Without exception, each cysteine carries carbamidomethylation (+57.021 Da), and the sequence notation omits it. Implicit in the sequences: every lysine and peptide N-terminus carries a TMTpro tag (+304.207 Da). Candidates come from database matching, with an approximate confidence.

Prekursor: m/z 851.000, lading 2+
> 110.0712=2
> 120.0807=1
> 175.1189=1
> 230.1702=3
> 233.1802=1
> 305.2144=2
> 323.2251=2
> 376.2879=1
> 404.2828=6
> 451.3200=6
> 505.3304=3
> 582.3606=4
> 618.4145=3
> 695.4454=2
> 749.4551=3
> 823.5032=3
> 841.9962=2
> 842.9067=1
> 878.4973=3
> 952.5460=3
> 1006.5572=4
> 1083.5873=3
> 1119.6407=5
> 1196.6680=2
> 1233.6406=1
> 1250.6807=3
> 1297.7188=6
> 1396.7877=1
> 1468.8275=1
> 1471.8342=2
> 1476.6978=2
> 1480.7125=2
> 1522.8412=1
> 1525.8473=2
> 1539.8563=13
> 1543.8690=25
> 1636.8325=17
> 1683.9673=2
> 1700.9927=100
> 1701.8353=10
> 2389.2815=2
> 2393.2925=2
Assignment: VTLMEQLMK (secure)
PTMs: only the fixed ones | Elemental formula: C63[13C]14H135N13[15N]4O20S2 | Calculated mass: 1699.9862 Da | Intensity explained: 63% | Residues whose order the peaks leave open: none
Assignments: [(305.21, "cleaved tag"), (376.29, "a1"), (404.28, "b1"), (451.32, "y1"), (505.33, "b2"), (582.36, "y2"), (618.41, "b3"), (695.45, "y3"), (749.46, "b4"), (823.50, "y4"), (842.00, "precursor-H2O++"), (878.50, "b5"), (952.55, "y5"), (1006.56, "b6"), (1083.59, "y6"), (1119.64, "b7"), (1196.67, "y7"), (1250.68, "b8"), (1297.72, "y8"), (1700.99, "precursor")]

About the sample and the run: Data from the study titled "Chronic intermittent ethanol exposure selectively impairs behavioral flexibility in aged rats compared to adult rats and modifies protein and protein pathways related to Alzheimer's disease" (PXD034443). The analysed material came from Rattus norvegicus. Experimental condition: material: hippocampus; time: aged (70 weeks old at start); tmt mix: ethanol gavage and water gavage rats; fraction: 5. Protein digestion was performed with trypsin. Instrument of acquisition: Q Exactive HF.